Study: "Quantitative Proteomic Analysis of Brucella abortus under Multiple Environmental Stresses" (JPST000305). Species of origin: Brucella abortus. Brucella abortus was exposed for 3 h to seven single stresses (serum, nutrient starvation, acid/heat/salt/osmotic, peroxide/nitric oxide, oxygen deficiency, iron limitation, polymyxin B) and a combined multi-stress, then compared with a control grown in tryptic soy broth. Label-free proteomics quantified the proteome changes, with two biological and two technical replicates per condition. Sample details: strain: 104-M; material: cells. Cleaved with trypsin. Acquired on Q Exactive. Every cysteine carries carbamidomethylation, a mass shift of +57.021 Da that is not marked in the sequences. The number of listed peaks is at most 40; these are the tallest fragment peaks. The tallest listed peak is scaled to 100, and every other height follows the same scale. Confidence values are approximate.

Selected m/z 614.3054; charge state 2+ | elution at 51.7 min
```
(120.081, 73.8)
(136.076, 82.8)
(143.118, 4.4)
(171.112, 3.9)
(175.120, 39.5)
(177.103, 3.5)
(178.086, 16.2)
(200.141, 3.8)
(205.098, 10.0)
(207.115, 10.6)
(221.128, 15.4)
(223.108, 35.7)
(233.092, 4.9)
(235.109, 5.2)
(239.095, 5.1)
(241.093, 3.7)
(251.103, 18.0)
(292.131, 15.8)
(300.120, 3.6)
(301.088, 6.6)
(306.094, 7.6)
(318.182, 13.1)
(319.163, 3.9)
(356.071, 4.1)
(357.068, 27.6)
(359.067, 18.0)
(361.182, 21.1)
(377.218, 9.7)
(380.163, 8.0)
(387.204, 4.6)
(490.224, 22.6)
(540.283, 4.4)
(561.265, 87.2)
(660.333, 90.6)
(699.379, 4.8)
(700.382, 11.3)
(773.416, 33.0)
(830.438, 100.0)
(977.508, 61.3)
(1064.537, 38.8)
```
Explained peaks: 175.120 (y1+), 361.182 (y3+), 490.224 (y4+), 561.265 (y5+), 660.333 (y6+), 773.416 (y7+), 830.438 (y8+), 977.508 (y9+), 1064.537 (y10+), 251.103 (b2+), 233.092 (b2-H2O+), 380.163 (b3-H2O+), 223.108 (a2+), 143.118 (int. GL-CO), 171.112 (int. GL), 177.103 (int. FG-CO), 205.098 (int. FG), 207.115 (int. SF-CO), 235.109 (int. SF), 292.131 (int. SFG), 318.182 (int. FGL), 120.081 (imm. F), 136.076 (imm. Y)
Best match: YSFGLVAEADR
ID confidence: high, 99%
Modified residues: none
Molecular formula: C55H82N14O18
Explained intensity: 84%
Bonds covered: 9 of 10
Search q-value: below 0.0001